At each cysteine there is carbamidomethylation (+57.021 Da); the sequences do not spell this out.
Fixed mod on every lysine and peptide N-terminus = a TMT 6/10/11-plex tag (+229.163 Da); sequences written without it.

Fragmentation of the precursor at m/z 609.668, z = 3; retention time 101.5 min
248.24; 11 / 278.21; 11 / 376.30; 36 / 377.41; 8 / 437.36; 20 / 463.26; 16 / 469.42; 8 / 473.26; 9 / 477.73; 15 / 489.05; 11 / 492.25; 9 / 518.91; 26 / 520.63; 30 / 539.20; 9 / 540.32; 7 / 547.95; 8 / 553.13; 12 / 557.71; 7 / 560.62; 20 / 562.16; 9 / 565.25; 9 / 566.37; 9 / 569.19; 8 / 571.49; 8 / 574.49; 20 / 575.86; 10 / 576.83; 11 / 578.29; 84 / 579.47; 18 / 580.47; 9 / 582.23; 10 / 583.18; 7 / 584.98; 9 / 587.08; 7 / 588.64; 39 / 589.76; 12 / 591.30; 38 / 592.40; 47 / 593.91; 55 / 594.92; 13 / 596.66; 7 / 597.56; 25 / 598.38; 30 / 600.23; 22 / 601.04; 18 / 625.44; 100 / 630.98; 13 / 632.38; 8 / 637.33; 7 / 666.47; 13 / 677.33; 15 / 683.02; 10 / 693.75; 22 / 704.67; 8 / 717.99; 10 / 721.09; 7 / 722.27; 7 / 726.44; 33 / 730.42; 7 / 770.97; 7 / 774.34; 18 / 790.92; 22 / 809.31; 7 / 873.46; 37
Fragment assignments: y1 = 376.30, y1 isotope = 377.41, b6 2+ = 437.36, y2 = 463.26, b2 = 473.26, y6 2+ = 477.73, b8 2+ = 575.86, y3 = 578.29, y3 isotope = 579.47, b9 2+ = 625.44, y4 = 677.33, b10 2+ = 683.02, b11 2+ = 726.44, b5 = 774.34, b6 = 873.46
Likeliest peptide: WGGIMVYNVDSK
Confidence in the match: 0.99
Modified residues: only the fixed ones
Elemental formula: C78[13C]8H133N17[15N]2O22S
Bonds covered: 7 of 11
From protein: GPI-anchor transamidase component PIGS (PIGS, Q96S52)
Protein positions: 356-367
Species: Homo sapiens

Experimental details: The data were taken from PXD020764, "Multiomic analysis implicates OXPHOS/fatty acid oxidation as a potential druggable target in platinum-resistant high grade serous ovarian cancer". The origin of the sample is Homo sapiens. Sample conditions: material: cells; health: high grade serous ovarian cancer; extract: acetyl-lysine peptide enrichment (acetylome); multiplexed conditions: cell line pairs (platinum-sensitive and resistant), carboplatin 8 h, 24 h or vehicle, plus bridge channel. The peptides result from digestion with trypsin. Fragment spectra were generated by CID and measured on Orbitrap Fusion. Fragments were measured at unit resolution, so match them within 0.5 m/z.